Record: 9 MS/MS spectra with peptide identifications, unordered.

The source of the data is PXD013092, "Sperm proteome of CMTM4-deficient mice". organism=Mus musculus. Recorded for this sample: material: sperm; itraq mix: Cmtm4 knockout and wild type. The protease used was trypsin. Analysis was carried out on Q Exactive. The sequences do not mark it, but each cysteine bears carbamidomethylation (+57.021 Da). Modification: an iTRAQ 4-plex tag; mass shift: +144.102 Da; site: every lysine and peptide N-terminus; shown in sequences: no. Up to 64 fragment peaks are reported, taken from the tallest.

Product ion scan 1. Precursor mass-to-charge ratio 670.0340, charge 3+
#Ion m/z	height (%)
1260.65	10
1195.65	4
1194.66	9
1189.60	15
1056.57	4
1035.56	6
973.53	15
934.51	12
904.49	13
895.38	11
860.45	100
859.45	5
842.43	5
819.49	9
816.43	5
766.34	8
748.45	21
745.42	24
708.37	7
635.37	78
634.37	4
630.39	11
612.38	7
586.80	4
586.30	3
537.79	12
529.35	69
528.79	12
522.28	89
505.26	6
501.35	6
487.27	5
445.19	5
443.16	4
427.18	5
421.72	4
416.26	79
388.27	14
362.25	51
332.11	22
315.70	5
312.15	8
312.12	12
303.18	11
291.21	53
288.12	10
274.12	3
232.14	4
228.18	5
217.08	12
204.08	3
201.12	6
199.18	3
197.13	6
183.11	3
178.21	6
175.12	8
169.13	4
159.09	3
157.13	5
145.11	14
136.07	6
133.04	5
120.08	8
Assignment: SALITDDLTDAILCAK
ID confidence: 0.99
Also possible: none close
PTMs: only the fixed ones | Formula: C81[13C]6H150N20[15N]2O29S | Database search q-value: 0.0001 | Neutral mass: 2007.080 Da | Peptide ends: one end was not made by the enzyme
Labelled peaks: 860.45 b7+ | 522.28 y3+ | 416.26 b3+ | 635.37 y4+ | 529.35 b4+ | 291.21 y1+ | 362.25 y2+ | 745.42 b6+ | 332.11 TDD internal | 748.45 y5+ | 1189.60 b10+ | 973.53 b8+ | 388.27 a3+ | 145.11 intact tag | 217.08 TD internal | 934.51 y7+ | 303.18 b2+ | 630.39 b5+ | 1260.65 b11+ | 288.12 TDA internal | 819.49 y6+ | 612.38 b5-H2O+ | 1035.56 y8+ | 501.35 a4+ | 505.26 y3-NH3+ | 445.19 ITDD internal | 842.43 b7-H2O+ | 133.04 immonium C(cam) | 1056.57 b9-H2O+ | 232.14 b1+ | 274.12 LC internal

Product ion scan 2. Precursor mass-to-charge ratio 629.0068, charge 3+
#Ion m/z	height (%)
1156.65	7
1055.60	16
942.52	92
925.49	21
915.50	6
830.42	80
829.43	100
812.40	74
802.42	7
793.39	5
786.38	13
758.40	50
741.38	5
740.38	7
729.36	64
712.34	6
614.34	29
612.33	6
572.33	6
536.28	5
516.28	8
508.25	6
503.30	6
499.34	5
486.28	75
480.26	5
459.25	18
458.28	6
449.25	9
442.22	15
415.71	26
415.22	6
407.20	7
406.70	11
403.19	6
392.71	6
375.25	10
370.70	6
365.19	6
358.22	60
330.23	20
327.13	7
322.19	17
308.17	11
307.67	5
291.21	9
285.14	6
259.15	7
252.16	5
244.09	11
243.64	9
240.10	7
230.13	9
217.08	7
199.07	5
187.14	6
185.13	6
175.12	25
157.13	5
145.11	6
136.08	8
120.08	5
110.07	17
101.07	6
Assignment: GGVQQDTILAEGLHFR
ID confidence: 0.99
Also possible: none close
PTMs: only the fixed ones | Formula: C80[13C]3H133N24[15N]O25 | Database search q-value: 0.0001 | Neutral mass: 1883.999 Da | Peptide ends: one end was not made by the enzyme
Labelled peaks: 829.43 y7+ | 942.52 y8+ | 486.28 b4+ | 812.40 b7-H2O+ | 729.36 b6+ | 358.22 b3+ | 758.40 y6+ | 614.34 b5+ | 175.12 y1+ | 925.49 b8-H2O+ | 330.23 a3+ | 459.25 y3+ | 322.19 y2+ | 110.07 immonium H | 1055.60 y9+ | 442.22 y3-NH3+ | 244.09 QD internal | 308.17 GLH internal | 406.70 y7-NH3++ | 230.13 y3++ | 1156.65 y10+ | 217.08 DT internal | 740.38 y6-H2O+ | 259.15 b2+ | 572.33 y4+ | 145.11 intact tag | 415.22 y7++ | 285.14 HF internal | 612.33 y5-NH3+ | 458.28 a4+ | 101.07 immonium Q | 712.34 b6-NH3+ | 185.13 LA internal | 370.70 y6-H2O++ | 199.07 DT-H2O internal | 120.08 immonium F | 157.13 LA-CO internal

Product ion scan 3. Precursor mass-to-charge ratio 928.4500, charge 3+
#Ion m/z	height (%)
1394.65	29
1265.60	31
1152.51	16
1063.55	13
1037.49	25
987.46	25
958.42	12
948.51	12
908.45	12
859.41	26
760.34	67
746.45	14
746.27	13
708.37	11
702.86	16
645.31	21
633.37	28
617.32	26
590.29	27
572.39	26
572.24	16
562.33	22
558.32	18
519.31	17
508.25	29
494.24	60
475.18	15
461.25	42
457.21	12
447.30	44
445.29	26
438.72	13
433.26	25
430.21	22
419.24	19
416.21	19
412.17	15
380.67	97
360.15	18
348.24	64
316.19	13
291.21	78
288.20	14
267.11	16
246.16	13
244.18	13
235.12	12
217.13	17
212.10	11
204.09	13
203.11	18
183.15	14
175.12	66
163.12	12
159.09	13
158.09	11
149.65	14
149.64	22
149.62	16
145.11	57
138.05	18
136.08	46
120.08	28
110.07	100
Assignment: ESFHDVQYVEPPFDDSIADVGK picked at isotope +1
ID confidence: 0.99
Also possible: none close
PTMs: only the fixed ones | Formula: C120[13C]6H184N28[15N]2O41 | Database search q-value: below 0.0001 | Neutral mass: 2782.328 Da (M+1 peak)
Labelled peaks: 110.07 immonium H | 380.67 b5++ | 291.21 y1+ | 760.34 b5+ | 348.24 y2+ | 494.24 b7++ | 145.11 intact tag | 136.08 immonium Y | 447.30 y3+ | 508.25 b3+ | 633.37 y5+ | 120.08 immonium F | 617.32 a4+ | 859.41 b6+ | 987.46 b7+ | 430.21 b6++ | 562.33 y4+ | 645.31 b4+ | 360.15 PFD internal | 702.86 y12++ | 572.24 PPFDD internal | 475.18 PFDD internal | 746.45 y6+ | 1063.55 y9+ | 246.16 a1+ | 457.21 PPFD internal | 948.51 y8+

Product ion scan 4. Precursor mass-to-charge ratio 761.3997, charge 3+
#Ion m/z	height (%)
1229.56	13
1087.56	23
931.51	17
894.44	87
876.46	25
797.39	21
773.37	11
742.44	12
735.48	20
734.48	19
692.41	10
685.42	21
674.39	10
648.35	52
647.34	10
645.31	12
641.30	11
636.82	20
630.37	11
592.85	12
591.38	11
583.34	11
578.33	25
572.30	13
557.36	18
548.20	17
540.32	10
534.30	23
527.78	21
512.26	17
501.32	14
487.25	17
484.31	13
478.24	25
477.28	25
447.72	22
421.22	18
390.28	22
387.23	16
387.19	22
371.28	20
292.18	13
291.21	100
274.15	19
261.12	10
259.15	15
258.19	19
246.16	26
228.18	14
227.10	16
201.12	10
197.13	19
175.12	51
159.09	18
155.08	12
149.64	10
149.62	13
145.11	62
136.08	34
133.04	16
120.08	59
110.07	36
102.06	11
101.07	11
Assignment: ILWQGTEDLSVPGVEHEAR picked at isotope +2
ID confidence: 0.99
Also possible: none close
PTMs: only the fixed ones | Formula: C98[13C]3H158N27[15N]O32 | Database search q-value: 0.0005 | Neutral mass: 2281.177 Da (M+2 peak)
Labelled peaks: 894.44 y8+ | 145.11 intact tag | 175.12 y1+ | 110.07 immonium H | 246.16 y2+ | 1087.56 b8+ | 447.72 y8++ | 797.39 y7+ | 685.42 b4+ | 371.28 b2+ | 258.19 b1+ | 557.36 b3+ | 159.09 immonium W | 512.26 y4+ | 742.44 b5+ | 641.30 y5+ | 101.07 immonium Q | 102.06 immonium E

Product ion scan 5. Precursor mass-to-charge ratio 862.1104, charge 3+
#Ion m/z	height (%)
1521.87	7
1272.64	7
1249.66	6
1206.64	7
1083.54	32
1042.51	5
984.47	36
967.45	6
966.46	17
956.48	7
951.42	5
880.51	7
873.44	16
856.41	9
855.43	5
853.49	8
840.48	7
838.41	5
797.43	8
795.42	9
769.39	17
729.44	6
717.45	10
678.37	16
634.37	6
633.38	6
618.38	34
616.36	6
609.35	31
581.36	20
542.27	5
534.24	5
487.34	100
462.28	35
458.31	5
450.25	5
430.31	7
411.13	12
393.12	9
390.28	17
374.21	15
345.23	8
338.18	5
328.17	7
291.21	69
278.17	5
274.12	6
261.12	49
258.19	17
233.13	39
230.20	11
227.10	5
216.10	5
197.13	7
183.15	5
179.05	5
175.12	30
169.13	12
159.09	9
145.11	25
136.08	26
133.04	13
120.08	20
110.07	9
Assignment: IFGFCSQVPYICSYVMPVK picked at isotope +1
ID confidence: 0.99
Also possible: none close
PTMs: only the fixed ones | Formula: C115[13C]6H183N25[15N]2O29S3 | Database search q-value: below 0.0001 | Neutral mass: 2583.309 Da (M+1 peak)
Labelled peaks: 487.34 y3+ | 291.21 y1+ | 261.12 PY internal | 233.13 PY-CO internal | 984.47 b7+ | 462.28 b3+ | 618.38 y4+ | 1083.54 b8+ | 609.35 b4+ | 136.08 immonium Y | 145.11 intact tag | 581.36 a4+ | 120.08 immonium F | 769.39 b5+ | 258.19 b1+ | 390.28 y2+ | 966.46 b7-H2O+ | 374.21 PYI internal | 133.04 immonium C(cam) | 169.13 VP-CO internal | 411.13 CSY internal | 230.20 a1+ | 717.45 y5+ | 856.41 b6+ | 393.12 CSY-H2O internal | 956.48 a7+ | 197.13 VP internal | 328.17 VMP internal | 880.51 y6+ | 967.45 b7-NH3+ | 274.12 IC internal | 838.41 b6-H2O+ | 216.10 SQ internal

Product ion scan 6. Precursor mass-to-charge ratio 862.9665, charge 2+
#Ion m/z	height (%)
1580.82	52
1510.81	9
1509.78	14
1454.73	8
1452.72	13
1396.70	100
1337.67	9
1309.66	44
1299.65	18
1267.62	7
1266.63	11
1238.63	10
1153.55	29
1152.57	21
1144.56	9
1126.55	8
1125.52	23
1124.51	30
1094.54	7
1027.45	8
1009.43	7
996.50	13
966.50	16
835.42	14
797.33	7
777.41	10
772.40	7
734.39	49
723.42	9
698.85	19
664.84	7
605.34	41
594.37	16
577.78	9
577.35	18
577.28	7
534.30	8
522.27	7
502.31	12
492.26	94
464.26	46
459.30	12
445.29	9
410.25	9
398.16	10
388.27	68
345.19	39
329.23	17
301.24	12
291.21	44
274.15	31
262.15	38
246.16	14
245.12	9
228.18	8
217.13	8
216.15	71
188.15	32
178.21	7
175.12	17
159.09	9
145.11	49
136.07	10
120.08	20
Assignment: ALPFWNEEIAPK and a sodium ion in place of a proton (+21.982 Da), position not fixed by the fragments
ID confidence: 0.90
Also possible: none close
Neutral mass: 1723.918 Da
Labelled peaks: 1396.70 y10+ | 216.15 b1+ | 388.27 y2+ | 145.11 intact tag | 291.21 y1+ | 1309.66 a10+ | 188.15 a1+ | 1153.55 b8+ | 1152.57 y8+ | 120.08 immonium F | 698.85 y10++ | 1299.65 y9+ | 329.23 b2+ | 966.50 y7+ | 835.42 y6-NH3+ | 1509.78 y11+ | 459.30 y3+ | 301.24 a2+ | 1266.63 b9+ | 1238.63 a9+ | 723.42 y5+ | 159.09 immonium W | 1337.67 b10+

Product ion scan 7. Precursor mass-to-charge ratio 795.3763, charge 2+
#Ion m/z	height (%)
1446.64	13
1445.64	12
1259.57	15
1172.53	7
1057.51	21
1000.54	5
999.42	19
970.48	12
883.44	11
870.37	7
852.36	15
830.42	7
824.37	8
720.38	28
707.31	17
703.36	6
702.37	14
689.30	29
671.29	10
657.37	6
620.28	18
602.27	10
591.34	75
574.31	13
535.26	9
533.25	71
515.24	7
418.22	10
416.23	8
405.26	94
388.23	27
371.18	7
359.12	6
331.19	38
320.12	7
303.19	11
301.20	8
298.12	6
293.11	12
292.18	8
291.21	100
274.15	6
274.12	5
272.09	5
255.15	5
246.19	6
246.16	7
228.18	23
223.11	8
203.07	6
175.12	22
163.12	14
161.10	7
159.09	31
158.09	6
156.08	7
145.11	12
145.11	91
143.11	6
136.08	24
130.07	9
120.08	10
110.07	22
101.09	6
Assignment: WSDSSYEWNK
ID confidence: 0.99
Also possible: none close
PTMs: only the fixed ones | Formula: C67[13C]6H100N16[15N]2O22 | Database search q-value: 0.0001 | Neutral mass: 1588.738 Da | Peptide ends: one end was not made by the enzyme
Labelled peaks: 291.21 y1+ | 405.26 y2+ | 145.11 intact tag | 591.34 y3+ | 533.25 b3+ | 331.19 b1+ | 159.09 immonium W | 689.30 b5-H2O+ | 720.38 y4+ | 388.23 y2-NH3+ | 136.08 immonium Y | 1057.51 y7+ | 999.42 b7+ | 620.28 b4+ | 707.31 b5+ | 1259.57 y9+ | 852.36 b6-H2O+ | 702.37 y4-H2O+ | 574.31 y3-NH3+ | 293.11 YE internal | 970.48 y6+ | 883.44 y5+ | 303.19 a1+ | 602.27 b4-H2O+ | 418.22 b2+ | 870.37 b6+ | 515.24 b3-H2O+ | 1172.53 y8+ | 203.07 SD internal | 703.36 y4-NH3+

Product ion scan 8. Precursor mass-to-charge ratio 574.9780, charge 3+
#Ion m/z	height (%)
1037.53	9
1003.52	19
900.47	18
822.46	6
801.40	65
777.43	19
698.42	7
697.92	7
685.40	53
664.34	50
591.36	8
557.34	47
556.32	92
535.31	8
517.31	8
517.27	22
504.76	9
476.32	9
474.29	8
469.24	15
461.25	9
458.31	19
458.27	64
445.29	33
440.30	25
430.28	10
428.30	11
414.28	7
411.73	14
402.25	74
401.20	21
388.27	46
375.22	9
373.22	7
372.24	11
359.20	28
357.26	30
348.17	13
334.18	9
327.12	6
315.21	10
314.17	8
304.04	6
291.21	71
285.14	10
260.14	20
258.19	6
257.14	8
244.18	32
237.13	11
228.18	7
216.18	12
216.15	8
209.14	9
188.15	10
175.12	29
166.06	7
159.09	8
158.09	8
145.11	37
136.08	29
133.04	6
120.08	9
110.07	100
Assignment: DVVVQHVHFDGLGR picked at isotope +1
ID confidence: 0.99
Also possible: none close
PTMs: only the fixed ones | Formula: C74[13C]3H120N23[15N]O21 | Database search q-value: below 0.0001 | Neutral mass: 1721.912 Da (M+1 peak)
Labelled peaks: 110.07 immonium H | 402.25 y4+ | 801.40 y7+ | 458.27 b3+ | 685.40 b5+ | 664.34 y6+ | 557.34 b4+ | 145.11 intact tag | 175.12 y1+ | 359.20 b2+ | 517.27 y5+ | 401.20 y7++ | 260.14 b1+ | 900.47 y8+ | 411.73 b6++ | 237.13 HV internal | 285.14 HF internal | 430.28 a3+ | 209.14 HV-CO internal | 120.08 immonium F | 1037.53 y9+ | 257.14 HF-CO internal | 158.09 y1-NH3+ | 822.46 b6+

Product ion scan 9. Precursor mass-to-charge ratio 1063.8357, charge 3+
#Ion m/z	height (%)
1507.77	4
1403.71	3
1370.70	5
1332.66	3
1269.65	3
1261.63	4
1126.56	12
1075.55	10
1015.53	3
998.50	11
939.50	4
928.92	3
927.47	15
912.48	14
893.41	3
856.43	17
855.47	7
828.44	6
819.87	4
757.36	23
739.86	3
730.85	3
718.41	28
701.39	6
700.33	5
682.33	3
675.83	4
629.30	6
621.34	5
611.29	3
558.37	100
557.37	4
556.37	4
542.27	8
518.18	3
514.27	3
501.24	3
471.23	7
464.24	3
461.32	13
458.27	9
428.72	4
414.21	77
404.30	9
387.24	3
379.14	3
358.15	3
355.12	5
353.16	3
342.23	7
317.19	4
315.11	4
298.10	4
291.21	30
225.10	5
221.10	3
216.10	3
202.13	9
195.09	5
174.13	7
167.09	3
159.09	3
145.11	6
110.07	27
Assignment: GPN[+0.9840]GASAGVAAQHSQCFAAWYGHCPGLK picked at isotope +1
ID confidence: 0.90
Also possible: none close
PTMs: deamidation on N3 | Formula: C134[13C]6H206N40[15N]2O40S2 | Neutral mass: 3188.485 Da (M+1 peak)
Labelled peaks: 558.37 y4+ | 414.21 b3+ | 291.21 y1+ | 718.41 y5+ | 110.07 immonium H | 757.36 b8+ | 856.43 b9+ | 927.47 b10+ | 912.48 y7+ | 461.32 y3+ | 1126.56 b12+ | 998.50 b11+ | 1075.55 y8+ | 404.30 y2+ | 202.13 b1+ | 542.27 b5+ | 174.13 a1+ | 855.47 y6+ | 471.23 b4+ | 828.44 a9+ | 629.30 b6+ | 145.11 intact tag | 700.33 b7+ | 355.12 GHC internal | 225.10 HS internal | 195.09 GH internal | 675.83 b14++ | 315.11 CPG internal | 1261.63 y9+ | 819.87 b16++ | 298.10 HC internal | 518.18 YGHC internal | 514.27 a5+ | 1332.66 y10+ | 379.14 CFA internal | 611.29 b6-H2O+ | 730.85 b15-H2O++ | 353.16 QHS internal | 928.92 b18++ | 216.10 SQ internal | 739.86 b15++ | 167.09 GH-CO internal | 1403.71 y11+ | 358.15 YGH internal | 893.41 b17++ | 682.33 b7-H2O+ | 159.09 immonium W